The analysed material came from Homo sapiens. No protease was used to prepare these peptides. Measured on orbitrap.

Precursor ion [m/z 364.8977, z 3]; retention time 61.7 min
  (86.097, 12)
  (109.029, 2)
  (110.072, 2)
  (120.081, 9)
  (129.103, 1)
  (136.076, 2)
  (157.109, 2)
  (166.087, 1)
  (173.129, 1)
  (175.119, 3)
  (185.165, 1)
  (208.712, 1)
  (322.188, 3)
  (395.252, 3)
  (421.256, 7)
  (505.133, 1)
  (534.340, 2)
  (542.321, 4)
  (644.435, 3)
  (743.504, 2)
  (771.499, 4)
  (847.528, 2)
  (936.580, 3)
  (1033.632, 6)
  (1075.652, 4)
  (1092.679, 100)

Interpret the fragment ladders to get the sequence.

In neutral form, the 3+ precursor at m/z 364.8977 has a mass of 1091.671 Da.

y series from the C-terminal end, starting value H2O + H+ (19.018):
y1 175.119: +156.101 = R
y2 322.188: +147.069 = F
y3 421.256: +99.068 = V
y4 534.340: +113.084 = L/I
y? 936.580: +402.240 = an unresolved gap
From the end of the y ladder to the whole peptide (MH+): 156.10 = R

So far the sequence reads R[402.240 Da]LVFR, with masses in place of the unread parts. I and L are not distinguished.

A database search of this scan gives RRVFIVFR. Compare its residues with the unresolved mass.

402.240 = RVF (calculated 402.238)
The peptide's calculated mass is 1091.672 Da.

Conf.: secure, 99%
Labelled peaks: 1092.679 (p); 86.097 (imm L/I); 120.081 (imm F); 421.256 (y3); 542.321 (b4-NH3); 771.499 (b6); 395.252 (b3-NH3); 175.119 (y1); 322.188 (y2); 936.580 (y7); 743.504 (a6); 534.340 (y4); 157.109 (b2²⁺)